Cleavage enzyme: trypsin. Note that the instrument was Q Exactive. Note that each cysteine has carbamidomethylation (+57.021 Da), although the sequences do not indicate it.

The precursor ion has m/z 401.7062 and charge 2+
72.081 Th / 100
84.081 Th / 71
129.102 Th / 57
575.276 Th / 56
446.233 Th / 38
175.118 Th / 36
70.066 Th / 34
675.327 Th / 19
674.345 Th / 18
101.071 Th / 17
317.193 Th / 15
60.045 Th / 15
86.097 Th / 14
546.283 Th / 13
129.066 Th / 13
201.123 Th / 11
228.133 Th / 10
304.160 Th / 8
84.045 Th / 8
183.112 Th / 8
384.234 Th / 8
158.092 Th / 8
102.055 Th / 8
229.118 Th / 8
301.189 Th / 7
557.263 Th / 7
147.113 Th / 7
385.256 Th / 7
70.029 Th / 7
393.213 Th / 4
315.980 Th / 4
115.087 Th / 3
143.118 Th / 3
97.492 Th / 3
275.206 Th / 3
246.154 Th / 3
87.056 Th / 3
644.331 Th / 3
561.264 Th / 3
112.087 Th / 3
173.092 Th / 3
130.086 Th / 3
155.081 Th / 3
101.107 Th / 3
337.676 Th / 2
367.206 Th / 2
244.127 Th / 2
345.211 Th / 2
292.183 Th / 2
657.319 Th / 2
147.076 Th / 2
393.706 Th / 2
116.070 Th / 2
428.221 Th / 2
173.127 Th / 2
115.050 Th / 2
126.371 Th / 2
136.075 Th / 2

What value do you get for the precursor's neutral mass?
The m/z less the proton mass (1.00728), all multiplied by 2, is 801.398 Da.

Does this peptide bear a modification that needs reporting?
No modification to report.

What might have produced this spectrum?
1. GAVEEAAR, probability 99%

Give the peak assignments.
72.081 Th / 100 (immonium V)
84.081 Th / 71 (unassigned)
129.102 Th / 57 (unassigned)
575.276 Th / 56 (y5+)
446.233 Th / 38 (y4+)
175.118 Th / 36 (y1+)
70.066 Th / 34 (unassigned)
675.327 Th / 19 (unassigned)
674.345 Th / 18 (y6+)
101.071 Th / 17 (a2+)
317.193 Th / 15 (y3+)
60.045 Th / 15 (unassigned)
86.097 Th / 14 (unassigned)
546.283 Th / 13 (unassigned)
129.066 Th / 13 (b2+)
201.123 Th / 11 (internal VE-CO)
228.133 Th / 10 (b3+)
304.160 Th / 8 (unassigned)
84.045 Th / 8 (immonium E-H2O)
183.112 Th / 8 (unassigned)
384.234 Th / 8 (unassigned)
158.092 Th / 8 (y1-NH3+)
102.055 Th / 8 (immonium E)
229.118 Th / 8 (internal VE)
301.189 Th / 7 (unassigned)
557.263 Th / 7 (b6+)
147.113 Th / 7 (unassigned)
385.256 Th / 7 (unassigned)
70.029 Th / 7 (unassigned)
393.213 Th / 4 (unassigned)
315.980 Th / 4 (unassigned)
115.087 Th / 3 (unassigned)
143.118 Th / 3 (unassigned)
97.492 Th / 3 (unassigned)
275.206 Th / 3 (unassigned)
246.154 Th / 3 (y2+)
87.056 Th / 3 (unassigned)
644.331 Th / 3 (unassigned)
561.264 Th / 3 (unassigned)
112.087 Th / 3 (immonium R-NH3)
173.092 Th / 3 (unassigned)
130.086 Th / 3 (unassigned)
155.081 Th / 3 (unassigned)
101.107 Th / 3 (unassigned)
337.676 Th / 2 (y6++)
367.206 Th / 2 (unassigned)
244.127 Th / 2 (unassigned)
345.211 Th / 2 (unassigned)
292.183 Th / 2 (unassigned)
657.319 Th / 2 (y6-NH3+)
147.076 Th / 2 (unassigned)
393.706 Th / 2 (unassigned)
116.070 Th / 2 (unassigned)
428.221 Th / 2 (y4-H2O+)
173.127 Th / 2 (unassigned)
115.050 Th / 2 (unassigned)
126.371 Th / 2 (unassigned)
136.075 Th / 2 (unassigned)

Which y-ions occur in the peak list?
y1, y2, y3, y4, y5 and y6.

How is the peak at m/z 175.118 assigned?
The signal at m/z 175.118 is annotated y1+: the last residue (R), charge 1+.

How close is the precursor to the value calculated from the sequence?
By calculation the m/z is 401.7063, which means an error of -0.3 ppm.